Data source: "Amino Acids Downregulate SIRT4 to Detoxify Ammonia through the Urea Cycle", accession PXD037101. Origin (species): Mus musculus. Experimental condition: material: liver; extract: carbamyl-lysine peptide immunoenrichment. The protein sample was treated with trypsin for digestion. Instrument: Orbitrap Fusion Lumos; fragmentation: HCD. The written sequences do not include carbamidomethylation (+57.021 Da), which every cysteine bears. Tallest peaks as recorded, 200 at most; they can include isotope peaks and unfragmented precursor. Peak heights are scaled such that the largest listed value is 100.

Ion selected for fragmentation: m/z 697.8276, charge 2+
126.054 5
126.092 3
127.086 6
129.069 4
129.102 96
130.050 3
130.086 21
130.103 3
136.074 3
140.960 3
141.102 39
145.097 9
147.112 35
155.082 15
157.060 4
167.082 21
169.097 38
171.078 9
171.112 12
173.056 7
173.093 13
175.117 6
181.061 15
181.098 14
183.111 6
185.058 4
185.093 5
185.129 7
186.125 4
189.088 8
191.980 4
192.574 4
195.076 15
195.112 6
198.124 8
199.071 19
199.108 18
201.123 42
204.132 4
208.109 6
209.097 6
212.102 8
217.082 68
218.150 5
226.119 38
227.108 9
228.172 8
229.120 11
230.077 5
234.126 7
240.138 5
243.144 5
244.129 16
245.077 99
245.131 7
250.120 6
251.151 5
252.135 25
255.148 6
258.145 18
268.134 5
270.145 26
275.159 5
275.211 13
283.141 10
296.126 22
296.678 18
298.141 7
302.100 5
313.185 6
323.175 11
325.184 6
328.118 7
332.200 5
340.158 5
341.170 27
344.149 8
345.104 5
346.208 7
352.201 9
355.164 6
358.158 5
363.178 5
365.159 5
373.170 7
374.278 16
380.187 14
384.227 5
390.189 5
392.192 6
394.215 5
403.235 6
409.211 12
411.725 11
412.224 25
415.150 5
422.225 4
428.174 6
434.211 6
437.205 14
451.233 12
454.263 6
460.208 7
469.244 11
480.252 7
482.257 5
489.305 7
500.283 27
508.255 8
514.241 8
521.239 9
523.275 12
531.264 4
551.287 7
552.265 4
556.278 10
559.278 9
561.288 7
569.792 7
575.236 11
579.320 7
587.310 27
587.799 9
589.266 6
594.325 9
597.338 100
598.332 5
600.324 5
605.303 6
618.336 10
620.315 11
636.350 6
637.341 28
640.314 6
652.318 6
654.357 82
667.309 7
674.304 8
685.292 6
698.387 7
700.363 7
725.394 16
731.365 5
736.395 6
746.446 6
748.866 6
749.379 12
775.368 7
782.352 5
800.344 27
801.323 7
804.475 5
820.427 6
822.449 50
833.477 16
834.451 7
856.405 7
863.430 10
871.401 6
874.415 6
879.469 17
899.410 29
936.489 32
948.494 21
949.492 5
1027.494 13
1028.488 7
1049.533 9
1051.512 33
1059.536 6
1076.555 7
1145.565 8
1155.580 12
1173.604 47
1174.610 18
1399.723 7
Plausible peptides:
- DEVDGGPAGPPGGAAK	highly likely, 90%
Mods: none
Molecular formula: C58H91N17O23
Theoretical neutral mass: 1393.6474 Da
Error: -4.8 ppm
Explained intensity: 38%
Protein match: Cell cycle control protein 50A (Tmem30a, Q8VEK0)
Position in protein: 9-24
Taxon: Mus musculus
Observed mass: 1393.641 Da
Residues whose order the peaks leave open: G13-A14
Marked peaks:
y1-H2O	129.102
y1-NH3	130.086
y1	147.112
y2-NH3	201.123
int. GGP	212.102
a2	217.082
y2	218.150
int. GPA	226.119
int. DGG	230.077
b2	245.077
int. GPP	252.135
int. GGPA	283.141
b3	344.149
y4	346.208
y5	403.235
y10^2	411.725
int. PPGGAA	451.233
y6	500.283
y7	597.338
y15^2	640.314
y8	654.357
y9	725.394
y10	822.449
y11	879.469
y12	936.489
y13	1051.512